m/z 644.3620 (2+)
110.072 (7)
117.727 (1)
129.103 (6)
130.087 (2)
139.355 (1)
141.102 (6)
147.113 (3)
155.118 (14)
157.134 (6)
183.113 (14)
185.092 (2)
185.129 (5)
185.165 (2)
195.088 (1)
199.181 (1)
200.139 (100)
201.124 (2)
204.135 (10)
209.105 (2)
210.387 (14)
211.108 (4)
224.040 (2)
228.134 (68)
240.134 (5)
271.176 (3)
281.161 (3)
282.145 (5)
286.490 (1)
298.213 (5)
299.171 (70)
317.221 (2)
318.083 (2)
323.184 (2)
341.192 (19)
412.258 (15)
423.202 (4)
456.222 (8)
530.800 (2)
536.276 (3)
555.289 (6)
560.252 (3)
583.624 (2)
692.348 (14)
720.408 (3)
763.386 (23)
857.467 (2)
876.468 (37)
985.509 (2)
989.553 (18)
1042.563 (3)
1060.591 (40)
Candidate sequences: {"NIAIIAHVDHGK": "99%"}
Mods: none; Chemical formula: C57H94N18O16; Calculated mass: 1286.7095 Da; Explained intensity: 85%; Cleavages seen: 10 of 11; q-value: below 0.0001; Protein match: Large ribosomal subunit assembly factor BipA (bipA, O07631); Residues: 9-20; Species: Bacillus subtilis; Order taken from the database: N1-I2
Fragment annotation: immonium H = 110.072; y1-H2O+ = 129.103; y1-NH3+ = 130.087; y1+ = 147.113; IA-CO internal = 157.134; IA internal = 185.129; HG internal = 195.088; a2+ = 200.139; y2+ = 204.135; AH internal = 209.105; b2-NH3+ = 211.108; b2+ = 228.134; a3+ = 271.176; b3-H2O+ = 281.161; b3-NH3+ = 282.145; IAI internal = 298.213; b3+ = 299.171; y3-H2O+ = 323.184; y3+ = 341.192; b4+ = 412.258; AHVD internal = 423.202; y4+ = 456.222; y10++ = 530.800; y5+ = 555.289; y6+ = 692.348; y7+ = 763.386; y8+ = 876.468; y9+ = 989.553; y10+ = 1060.591

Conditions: Species of origin: Bacillus subtilis subsp. subtilis str. 168. Recorded for this sample: strain: 168. Proteolysis was carried out with trypsin. Spectra from Q Exactive.